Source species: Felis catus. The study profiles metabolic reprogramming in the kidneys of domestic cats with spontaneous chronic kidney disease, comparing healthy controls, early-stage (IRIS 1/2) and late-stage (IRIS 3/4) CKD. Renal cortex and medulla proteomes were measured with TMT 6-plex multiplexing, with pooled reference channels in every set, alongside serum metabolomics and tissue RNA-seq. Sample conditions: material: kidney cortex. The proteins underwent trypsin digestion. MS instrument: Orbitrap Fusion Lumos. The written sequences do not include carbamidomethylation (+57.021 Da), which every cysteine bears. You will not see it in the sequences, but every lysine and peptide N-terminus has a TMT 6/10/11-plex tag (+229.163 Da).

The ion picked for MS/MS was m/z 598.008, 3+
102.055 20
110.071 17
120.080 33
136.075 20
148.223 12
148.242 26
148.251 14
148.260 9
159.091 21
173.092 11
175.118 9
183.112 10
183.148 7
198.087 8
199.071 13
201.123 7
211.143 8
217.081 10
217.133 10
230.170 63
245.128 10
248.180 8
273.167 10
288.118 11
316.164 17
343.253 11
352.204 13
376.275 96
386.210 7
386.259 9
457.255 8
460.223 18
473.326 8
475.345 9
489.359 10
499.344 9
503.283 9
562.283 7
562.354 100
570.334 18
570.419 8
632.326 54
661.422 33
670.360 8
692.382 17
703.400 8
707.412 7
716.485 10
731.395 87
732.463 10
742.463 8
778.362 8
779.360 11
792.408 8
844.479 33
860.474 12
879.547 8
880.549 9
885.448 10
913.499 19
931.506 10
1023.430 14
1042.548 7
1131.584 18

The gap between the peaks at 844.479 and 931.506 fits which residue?
A difference of 87.027 is observed; it matches serine (S), residue mass 87.032.

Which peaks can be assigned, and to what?
376.275	y1 +K
562.354	y2 +W
661.422	y3 +V
732.463	y4 +A
343.253	b1 +I
503.283	b2 +C
632.326	b3 +E
731.395	b4 +V
844.479	b5 +I
931.506	b6 +S
1131.584	b8 +EA
273.167	y2-NH3(2+)
913.499	b6-H2O
1042.548	b7-H2O
703.400	a4
183.112	internal IS-H2O
199.071	internal SE-H2O
201.123	internal IS
217.081	internal SE
288.118	internal SEA
102.055	E immonium
159.091	W immonium
230.170	cleaved tag

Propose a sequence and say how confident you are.
ICEVISEAVWK 0.99

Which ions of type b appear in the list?
b1, b2, b3, b4, b5, b6 and b8.

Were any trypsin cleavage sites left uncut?
It has none.